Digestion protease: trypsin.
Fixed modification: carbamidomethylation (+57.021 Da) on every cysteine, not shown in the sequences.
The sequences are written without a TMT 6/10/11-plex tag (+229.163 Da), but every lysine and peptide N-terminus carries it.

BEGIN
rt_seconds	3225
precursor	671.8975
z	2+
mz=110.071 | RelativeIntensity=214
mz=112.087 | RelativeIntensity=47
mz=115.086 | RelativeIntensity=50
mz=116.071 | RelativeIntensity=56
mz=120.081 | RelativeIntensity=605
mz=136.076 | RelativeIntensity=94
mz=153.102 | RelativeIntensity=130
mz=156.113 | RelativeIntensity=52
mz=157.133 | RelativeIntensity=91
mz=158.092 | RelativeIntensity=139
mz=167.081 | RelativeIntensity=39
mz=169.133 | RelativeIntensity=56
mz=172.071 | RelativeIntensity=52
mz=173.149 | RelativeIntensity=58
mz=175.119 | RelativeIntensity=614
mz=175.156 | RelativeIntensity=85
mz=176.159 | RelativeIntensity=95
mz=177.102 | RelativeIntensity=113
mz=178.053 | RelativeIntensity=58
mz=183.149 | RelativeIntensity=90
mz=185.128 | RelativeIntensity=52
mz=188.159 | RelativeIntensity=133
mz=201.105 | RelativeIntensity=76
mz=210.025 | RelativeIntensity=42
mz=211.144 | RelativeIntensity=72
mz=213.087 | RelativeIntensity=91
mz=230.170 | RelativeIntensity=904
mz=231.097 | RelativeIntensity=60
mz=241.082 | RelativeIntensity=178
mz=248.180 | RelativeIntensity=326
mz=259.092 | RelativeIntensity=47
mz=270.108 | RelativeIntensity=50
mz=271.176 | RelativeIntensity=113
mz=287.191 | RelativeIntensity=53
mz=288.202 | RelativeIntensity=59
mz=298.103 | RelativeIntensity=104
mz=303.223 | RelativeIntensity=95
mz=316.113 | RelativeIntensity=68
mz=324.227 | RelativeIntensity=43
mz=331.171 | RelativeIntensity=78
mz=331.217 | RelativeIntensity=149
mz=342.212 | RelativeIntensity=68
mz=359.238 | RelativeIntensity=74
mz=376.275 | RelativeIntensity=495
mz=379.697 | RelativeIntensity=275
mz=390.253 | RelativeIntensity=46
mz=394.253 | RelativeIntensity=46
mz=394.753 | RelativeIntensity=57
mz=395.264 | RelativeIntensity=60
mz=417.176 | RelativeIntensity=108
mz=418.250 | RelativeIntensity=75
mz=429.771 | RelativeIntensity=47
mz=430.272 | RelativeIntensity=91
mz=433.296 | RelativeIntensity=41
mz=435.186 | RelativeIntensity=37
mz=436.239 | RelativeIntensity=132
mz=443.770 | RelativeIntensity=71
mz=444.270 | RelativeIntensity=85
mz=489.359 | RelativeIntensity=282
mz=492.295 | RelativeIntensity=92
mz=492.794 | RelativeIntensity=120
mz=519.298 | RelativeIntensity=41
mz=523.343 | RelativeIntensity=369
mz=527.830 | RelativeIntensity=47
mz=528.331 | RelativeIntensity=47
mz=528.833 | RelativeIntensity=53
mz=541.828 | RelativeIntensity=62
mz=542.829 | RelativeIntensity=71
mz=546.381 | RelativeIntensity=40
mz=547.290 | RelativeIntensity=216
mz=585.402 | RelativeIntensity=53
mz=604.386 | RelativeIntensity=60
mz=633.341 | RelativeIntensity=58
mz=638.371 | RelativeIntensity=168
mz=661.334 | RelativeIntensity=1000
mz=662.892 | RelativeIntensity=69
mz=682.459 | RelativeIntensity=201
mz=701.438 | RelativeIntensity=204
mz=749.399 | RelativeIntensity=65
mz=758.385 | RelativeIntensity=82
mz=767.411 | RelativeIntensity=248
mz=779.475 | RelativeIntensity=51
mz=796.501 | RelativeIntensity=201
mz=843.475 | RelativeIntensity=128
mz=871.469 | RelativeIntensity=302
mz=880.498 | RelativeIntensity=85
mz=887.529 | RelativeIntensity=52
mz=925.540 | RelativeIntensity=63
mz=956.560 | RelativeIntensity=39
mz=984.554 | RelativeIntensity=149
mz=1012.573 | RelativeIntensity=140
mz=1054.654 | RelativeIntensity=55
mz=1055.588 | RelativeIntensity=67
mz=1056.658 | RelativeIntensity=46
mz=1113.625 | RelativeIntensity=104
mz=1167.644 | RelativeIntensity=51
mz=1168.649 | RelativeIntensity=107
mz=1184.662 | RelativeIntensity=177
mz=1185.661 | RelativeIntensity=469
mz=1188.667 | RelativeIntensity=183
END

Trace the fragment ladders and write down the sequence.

Taking the precursor at m/z 671.8975 with its charge of 2+, we get a neutral mass of 1341.780 Da.

y ladder, starting at 19.018 for water plus a proton, read from the C-terminus:
y1 175.119: +156.101 = R
y2 288.202: +113.083 = L/I
y3 359.238: +71.036 = A
y5 585.402: +226.164 = maybe L/I + L/I
y6 682.459: +97.057 = P
y7 796.501: +114.042 = N
y8 925.540: +129.039 = E
y9 1012.573: +87.033 = S
The gap from the last y ion to the whole peptide (MH+) is 330.21, which corresponds to T with the terminal +229.16

The b ions, taken from the N-terminus, build up from a proton (1.007):
b1 331.217: +330.210 = T with the terminal +229.16
b2 418.250: +87.033 = S
b3 547.290: +129.040 = E
b4 661.334: +114.044 = N
b5 758.385: +97.051 = P
b6 871.469: +113.084 = L/I
b7 984.554: +113.085 = L/I
b8 1055.588: +71.034 = A
Delta (MH+ - H2O - last b): 269.19 = a gap that may be L/I + R (this step gives no order)

The spectrum matches TSENPLLALR, whose calculated mass is 1341.782 Da. The mass differences alone cannot distinguish L from I.

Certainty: near certain, 99%
Peaks accounted for: [(112.09, "imm R-NH3"), (158.09, "y1-NH3"), (175.12, "y1"), (230.17, "intact tag"), (271.18, "y2-NH3"), (288.20, "y2"), (303.22, "a1"), (324.23, "internal-PLL"), (331.22, "b1"), (342.21, "y3-NH3"), (359.24, "y3"), (390.25, "a2"), (395.26, "internal-PLLA"), (418.25, "b2"), (519.30, "a3"), (547.29, "b3"), (585.40, "y5"), (633.34, "a4"), (661.33, "b4"), (662.89, "parent-H2O++"), (682.46, "y6"), (758.39, "b5"), (779.48, "y7-NH3"), (796.50, "y7"), (843.48, "a6"), (871.47, "b6"), (925.54, "y8"), (956.56, "a7"), (984.55, "b7"), (1012.57, "y9"), (1055.59, "b8")]